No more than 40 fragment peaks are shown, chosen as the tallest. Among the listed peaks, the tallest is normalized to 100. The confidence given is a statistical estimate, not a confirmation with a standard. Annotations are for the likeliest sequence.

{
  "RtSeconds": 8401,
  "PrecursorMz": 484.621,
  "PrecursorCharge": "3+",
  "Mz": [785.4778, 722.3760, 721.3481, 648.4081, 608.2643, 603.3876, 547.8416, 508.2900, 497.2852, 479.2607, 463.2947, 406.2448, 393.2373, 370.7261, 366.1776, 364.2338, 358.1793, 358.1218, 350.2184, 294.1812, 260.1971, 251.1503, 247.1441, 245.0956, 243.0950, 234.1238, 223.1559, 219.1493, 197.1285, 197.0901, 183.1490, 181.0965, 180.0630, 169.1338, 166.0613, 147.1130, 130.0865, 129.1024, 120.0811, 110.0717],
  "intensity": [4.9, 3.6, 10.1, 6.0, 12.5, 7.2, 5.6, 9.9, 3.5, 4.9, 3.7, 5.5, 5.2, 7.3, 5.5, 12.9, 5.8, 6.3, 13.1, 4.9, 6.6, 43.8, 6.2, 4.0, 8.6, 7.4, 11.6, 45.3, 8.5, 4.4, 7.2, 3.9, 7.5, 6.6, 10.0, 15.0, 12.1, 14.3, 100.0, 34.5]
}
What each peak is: 147.1130: y(1) +K | 260.1971: y(2) +L | 648.4081: y(6) | 393.2373: y(7) 2+ +H | 547.8416: y(10) 2+ +PVI | 245.0956: b(2) +M(ox)P | 358.1793: b(3) +I | 129.1024: y(1)-H2O | 130.0865: y(1)-NH3 | 181.0965: b(2)-CH4SO | 294.1812: b(3)-CH4SO | 603.3876: b(6)-CH4SO | 169.1338: int(PV-CO) | 197.1285: int(PV) | 223.1559: int(IH-CO) | 251.1503: int(IH) | 350.2184: int(VIH) | 110.0717: immonium H | 120.0811: immonium F
Proposed sequence: M(ox)PIPVIHAFGILK
Certainty: 0.99
Formula: C70H114N16O15S
Bonds covered: 6 of 12
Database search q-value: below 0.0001
Organism: Caenorhabditis elegans
Neutral mass: 1450.841 Da
Order not shown by the fragments: M1-P2, P4-I6, A8-I11

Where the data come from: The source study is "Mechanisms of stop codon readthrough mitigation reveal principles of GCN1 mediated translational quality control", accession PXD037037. Species in the dataset: Caenorhabditis elegans and Homo sapiens. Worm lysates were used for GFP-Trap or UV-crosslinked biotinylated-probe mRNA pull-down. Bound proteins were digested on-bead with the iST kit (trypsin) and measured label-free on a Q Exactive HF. Protease for the digest: trypsin. Fragmentation was carried out by HCD, with Q Exactive HF as the instrument.